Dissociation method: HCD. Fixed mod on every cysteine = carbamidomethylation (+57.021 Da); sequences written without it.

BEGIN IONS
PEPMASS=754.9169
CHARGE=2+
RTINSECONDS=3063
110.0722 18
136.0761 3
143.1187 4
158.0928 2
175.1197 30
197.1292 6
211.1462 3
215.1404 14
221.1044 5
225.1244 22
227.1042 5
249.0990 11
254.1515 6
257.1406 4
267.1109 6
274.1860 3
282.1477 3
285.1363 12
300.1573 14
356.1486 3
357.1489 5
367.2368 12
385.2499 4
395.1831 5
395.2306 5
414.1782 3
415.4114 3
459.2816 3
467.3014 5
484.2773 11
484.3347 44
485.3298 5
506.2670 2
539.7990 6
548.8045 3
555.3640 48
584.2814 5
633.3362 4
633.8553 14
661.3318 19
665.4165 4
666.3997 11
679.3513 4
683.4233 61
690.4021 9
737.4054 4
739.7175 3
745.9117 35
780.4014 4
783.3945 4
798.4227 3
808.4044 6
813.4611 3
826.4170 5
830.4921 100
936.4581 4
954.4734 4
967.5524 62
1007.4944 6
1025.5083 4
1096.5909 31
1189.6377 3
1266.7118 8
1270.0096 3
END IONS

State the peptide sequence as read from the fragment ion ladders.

A neutral mass of 1507.819 Da follows from the precursor at m/z 754.9169 with charge 2+.

y ladder (C-terminus first), start = water + proton (19.018):
y1 175.1197: +156.1019 = R
y2 274.1860: +99.0663 = V
y(n) 555.3640: +281.1780 = a gap, not read here
y(n) 683.4233: +128.0593 = Q
y(n) 830.4921: +147.0688 = F
y(n) 967.5524: +137.0603 = H
y(n) 1096.5909: +129.0385 = E
y(n) 1266.7118: +170.1209 = perhaps A + V, or G + L/I (order unknown)
Last y ion to MH+: 242.11 = perhaps E + L/I, or N + Q (order unknown)

Starting from a proton (1.007), the b series reads from the N-terminus:
b(n) 300.1573: +299.1500 = perhaps L/I + W (order unknown)
b(n) 679.3513: +379.1940 = a gap, not read here
b(n) 826.4170: +147.0657 = F
b(n) 954.4734: +128.0564 = Q
b(n) 1025.5083: +71.0349 = A

Given the precursor mass, the b ion at 300.1573 and the y ion at 1266.7118 break bonds that are 57.04 apart: G
Given the precursor mass, the b ion at 300.1573 and the y ion at 1096.5909 break bonds that are 113.09 apart: L/I
Given the precursor mass, the b ion at 1025.5083 and the y ion at 274.1860 break bonds that are 210.14 apart: perhaps L/I + P (order unknown)

Combined: <242.11>GLEHFQA<210.14>VR. These steps give only the mass of each gap. L stands for leucine or isoleucine, which have the same mass.

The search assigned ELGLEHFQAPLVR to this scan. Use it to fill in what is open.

242.11 Da is EL, whose residues add up to 242.127.
210.14 Da is PL, whose residues add up to 210.137.
Calculated mass 1507.815 Da; observed 1507.819 Da.

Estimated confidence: 0.99
Fragment assignments: immonium H = 110.07; y1-NH3 = 158.09; y1 = 175.12; int. PL = 211.15; a2 = 215.14; b2-H2O = 225.12; int. EH-H2O = 249.10; int. HF-CO = 257.14; int. EH = 267.11; y2 = 274.19; b3-H2O = 282.15; int. HF = 285.14; b3 = 300.16; b4-H2O = 395.23; int. EHF = 414.18; y4-NH3 = 467.30; y8++ = 484.28; y9-H2O++ = 539.80; y9++ = 548.80; y5 = 555.36; y11++ = 633.86; b6-H2O = 661.33; y6-NH3 = 666.40; b6 = 679.35; y6 = 683.42; y12++ = 690.40; precursor-H2O++ = 745.91; a7 = 798.42; b7-H2O = 808.40; y7-NH3 = 813.46; b7 = 826.42; y7 = 830.49; b8-H2O = 936.46; b8 = 954.47; y8 = 967.55; b9-H2O = 1007.49; b9 = 1025.51; y9 = 1096.59; y11 = 1266.71